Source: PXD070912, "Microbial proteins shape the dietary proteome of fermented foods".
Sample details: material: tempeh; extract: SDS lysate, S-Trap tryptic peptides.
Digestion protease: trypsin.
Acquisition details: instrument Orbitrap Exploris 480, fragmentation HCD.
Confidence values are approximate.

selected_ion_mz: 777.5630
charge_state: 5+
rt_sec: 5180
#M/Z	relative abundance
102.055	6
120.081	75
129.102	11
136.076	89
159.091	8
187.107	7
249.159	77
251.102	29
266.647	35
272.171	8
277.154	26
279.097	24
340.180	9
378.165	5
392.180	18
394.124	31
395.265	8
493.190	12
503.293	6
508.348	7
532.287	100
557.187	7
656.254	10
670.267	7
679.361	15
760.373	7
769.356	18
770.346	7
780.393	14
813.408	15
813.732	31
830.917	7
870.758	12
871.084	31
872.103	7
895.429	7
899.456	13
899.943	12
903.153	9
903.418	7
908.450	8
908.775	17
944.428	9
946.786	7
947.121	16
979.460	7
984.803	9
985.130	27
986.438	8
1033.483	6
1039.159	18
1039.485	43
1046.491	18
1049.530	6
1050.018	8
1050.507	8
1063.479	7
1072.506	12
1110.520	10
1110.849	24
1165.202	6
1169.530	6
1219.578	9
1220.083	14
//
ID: IYDYDVYNDLGDPDKGENHARPVLGGN[Deamidated]DTFPYPR
ID confidence: 0.85
Next best: none
PTMs: deamidation on N27 | Precursor mass error: +0.6 ppm | Share of listed intensity explained: 75% | Bond coverage: 17 of 33 | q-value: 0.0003 | Order not fixed by the main ion series: I1-Y2, G11-D12, P13-N18, A20-N27, P31-Y32, P33-R34
Labelled peaks: y2 272.17 | y4 532.29 | y4 2+ 266.65 | y5 679.36 | y5 2+ 340.18 | y6 780.39 | y7 895.43 | y15 2+ 830.92 | y16 2+ 899.46 | y22 2+ 1219.58 | y22 3+ 813.41 | y24 3+ 870.76 | y25 3+ 908.45 | y26 3+ 946.79 | y27 3+ 984.80 | y28 3+ 1039.16 | y30 3+ 1110.52 | b2 277.15 | b3 392.18 | b5 670.27 | b6 769.36 | a2 249.16 | YD-CO internal 251.10 | YD internal 279.10 | YDV internal 378.17 | DYD internal 394.12 | DYDV internal 493.19 | YDYD internal 557.19 | imm(E) 102.06 | imm(F) 120.08 | imm(Y) 136.08 | y26 3+ isotope 947.12 | y27 3+ isotope 985.13 | y28 3+ isotope 1039.49 | y30 3+ isotope 1110.85 | y22 2+ isotope 1220.08